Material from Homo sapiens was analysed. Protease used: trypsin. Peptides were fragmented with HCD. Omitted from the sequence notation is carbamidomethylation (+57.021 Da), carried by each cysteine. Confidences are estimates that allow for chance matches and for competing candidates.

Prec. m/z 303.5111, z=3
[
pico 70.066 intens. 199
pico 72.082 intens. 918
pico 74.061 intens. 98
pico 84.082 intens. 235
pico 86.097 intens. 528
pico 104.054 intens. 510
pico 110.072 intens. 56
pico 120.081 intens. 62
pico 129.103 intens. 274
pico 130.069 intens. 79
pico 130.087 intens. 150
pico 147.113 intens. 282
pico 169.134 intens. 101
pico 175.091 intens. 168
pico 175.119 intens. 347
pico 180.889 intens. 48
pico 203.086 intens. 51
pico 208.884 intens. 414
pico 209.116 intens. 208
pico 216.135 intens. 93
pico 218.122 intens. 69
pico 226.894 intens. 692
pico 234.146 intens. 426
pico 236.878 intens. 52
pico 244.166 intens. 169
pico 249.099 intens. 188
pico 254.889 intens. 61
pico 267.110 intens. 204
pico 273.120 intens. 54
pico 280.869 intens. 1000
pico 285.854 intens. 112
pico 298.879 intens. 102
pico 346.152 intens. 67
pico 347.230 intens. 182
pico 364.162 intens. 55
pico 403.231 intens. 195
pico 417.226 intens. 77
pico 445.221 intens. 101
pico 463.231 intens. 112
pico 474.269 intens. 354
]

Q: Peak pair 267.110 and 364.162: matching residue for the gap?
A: The difference is 97.052, which corresponds to proline (P), residue mass 97.053.

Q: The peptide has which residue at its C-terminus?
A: Lysine (K).

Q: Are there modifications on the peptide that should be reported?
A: No modifications to list.

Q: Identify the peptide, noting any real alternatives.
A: EHPVVISK (99%)

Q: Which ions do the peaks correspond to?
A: y1 +K 147.11 | y1^2 74.06 | y2 +S 234.15 | y3 +I 347.23 | b2 +EH 267.11 | b3 +P 364.16 | b4 +V 463.23 | y1-18 129.10 | y1-17 130.09 | y2-18 216.14 | b2-18 249.10 | b3-18 346.15 | b4-18 445.22 | P immonium 70.07 | V immonium 72.08 | K-17 immonium 84.08 | L/I immonium 86.10 | H immonium 110.07

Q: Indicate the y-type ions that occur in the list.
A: y1, y2 and y3.

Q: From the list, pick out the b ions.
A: b2, b3 and b4.

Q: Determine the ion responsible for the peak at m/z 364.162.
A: mz=364.162; ion=b3; description=the first 3 residues (EHP), charge 1+